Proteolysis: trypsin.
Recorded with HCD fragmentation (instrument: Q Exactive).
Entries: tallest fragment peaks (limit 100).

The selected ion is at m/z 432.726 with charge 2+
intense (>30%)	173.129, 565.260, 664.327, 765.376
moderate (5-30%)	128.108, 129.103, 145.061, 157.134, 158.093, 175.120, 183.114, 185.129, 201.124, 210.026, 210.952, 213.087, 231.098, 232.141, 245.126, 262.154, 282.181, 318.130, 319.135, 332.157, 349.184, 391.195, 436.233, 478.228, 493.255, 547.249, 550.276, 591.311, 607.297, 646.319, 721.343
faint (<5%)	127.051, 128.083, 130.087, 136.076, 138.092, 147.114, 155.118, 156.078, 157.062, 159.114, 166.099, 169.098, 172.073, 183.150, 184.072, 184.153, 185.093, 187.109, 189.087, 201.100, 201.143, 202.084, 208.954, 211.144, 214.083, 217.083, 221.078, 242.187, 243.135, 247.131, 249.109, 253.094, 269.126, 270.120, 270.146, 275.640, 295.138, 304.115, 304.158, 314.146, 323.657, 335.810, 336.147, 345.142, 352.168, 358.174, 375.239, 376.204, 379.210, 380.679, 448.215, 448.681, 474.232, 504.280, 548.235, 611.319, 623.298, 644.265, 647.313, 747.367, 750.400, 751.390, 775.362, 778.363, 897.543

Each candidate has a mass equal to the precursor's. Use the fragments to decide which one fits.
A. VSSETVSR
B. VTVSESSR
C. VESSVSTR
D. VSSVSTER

B; VTVSESSR. Matches among the b and y ions: 5 for A, 8 for B, 2 for C and 5 for D.

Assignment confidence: 99%
Annotation:
158.093  y1-NH3
159.114  internal VS-CO
169.098  internal VS-H2O
173.129  a2
175.120  y1
183.114  b2-H2O
187.109  internal VS
189.087  internal SE-CO
201.124  b2
217.083  internal SE
245.126  y2-NH3
262.154  y2
282.181  b3-H2O
304.115  internal SES
332.157  y3-NH3
349.184  y3
478.228  y4
547.249  y5-H2O
548.235  y5-NH3
565.260  y5
646.319  y6-H2O
664.327  y6
747.367  y7-H2O
765.376  y7